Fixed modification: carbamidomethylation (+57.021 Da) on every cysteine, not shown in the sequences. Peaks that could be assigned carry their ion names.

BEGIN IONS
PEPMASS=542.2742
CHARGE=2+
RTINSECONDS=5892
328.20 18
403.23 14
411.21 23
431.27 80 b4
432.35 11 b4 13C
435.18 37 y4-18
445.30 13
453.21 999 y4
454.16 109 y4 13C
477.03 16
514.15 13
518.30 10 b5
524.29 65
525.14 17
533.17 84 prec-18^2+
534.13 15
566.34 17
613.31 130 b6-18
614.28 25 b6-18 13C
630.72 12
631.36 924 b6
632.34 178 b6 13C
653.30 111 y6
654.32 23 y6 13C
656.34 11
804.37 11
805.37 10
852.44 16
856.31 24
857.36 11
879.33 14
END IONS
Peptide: FSPVSISM[Oxidation]SL, high, 90%
Modifications: oxidation on M8; Monoisotopic mass: 1082.5318 Da; Precursor error: +1.9 ppm; Cleavages seen: 3 of 9; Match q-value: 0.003; Protein: Plasma serine protease inhibitor (SERPINA5, P05154); Position in protein: 67-76; Measured neutral mass: 1082.534 Da

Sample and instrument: The sample was obtained from Homo sapiens. Recorded for this sample: method: Orbitrap Fusion Lumos, chymotrypsin digest, CID. Proteins were subjected to digestion with chymotrypsin. Fragmented by CID. Expect fragment mass errors of up to 0.5 m/z.